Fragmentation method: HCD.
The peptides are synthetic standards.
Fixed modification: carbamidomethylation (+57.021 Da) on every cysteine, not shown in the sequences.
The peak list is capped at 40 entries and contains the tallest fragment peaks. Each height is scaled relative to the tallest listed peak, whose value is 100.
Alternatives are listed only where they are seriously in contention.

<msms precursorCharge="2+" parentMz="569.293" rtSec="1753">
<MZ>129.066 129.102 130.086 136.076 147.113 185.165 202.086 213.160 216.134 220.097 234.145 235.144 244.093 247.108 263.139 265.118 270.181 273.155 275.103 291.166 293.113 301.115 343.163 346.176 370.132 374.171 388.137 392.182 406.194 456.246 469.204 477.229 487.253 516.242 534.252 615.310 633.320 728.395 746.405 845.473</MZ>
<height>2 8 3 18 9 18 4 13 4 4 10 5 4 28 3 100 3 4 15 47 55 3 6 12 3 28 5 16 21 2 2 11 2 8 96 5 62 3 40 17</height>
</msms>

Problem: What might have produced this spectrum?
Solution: EYVLVGADGSK
Reliability: firm
Competing matches: n/a

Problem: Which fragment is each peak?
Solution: int GA = 129.066, y1-H2O = 129.102, y1-NH3 = 130.086, immonium Y = 136.076, y1 = 147.113, int VL-CO = 185.165, int VL = 213.160, y2-H2O = 216.134, y2 = 234.145, int YV-CO = 235.144, int GAD = 244.093, int YV = 263.139, a2 = 265.118, int LVG = 270.181, y3-H2O = 273.155, b2-H2O = 275.103, y3 = 291.166, b2 = 293.113, int GADG = 301.115, int VGAD = 343.163, b3-H2O = 374.171, b3 = 392.182, y4 = 406.194, y5 = 477.229, b4-H2O = 487.253, y6-H2O = 516.242, y6 = 534.252, y7-H2O = 615.310, y7 = 633.320, y8-H2O = 728.395, y8 = 746.405, y9 = 845.473

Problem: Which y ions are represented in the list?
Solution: y1, y2, y3, y4, y5, y6, y7, y8 and y9.

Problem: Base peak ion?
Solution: It is a2 at m/z 265.118: the first 2 residues (EY), charge 1+, minus CO.

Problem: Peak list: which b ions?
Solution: b2 and b3.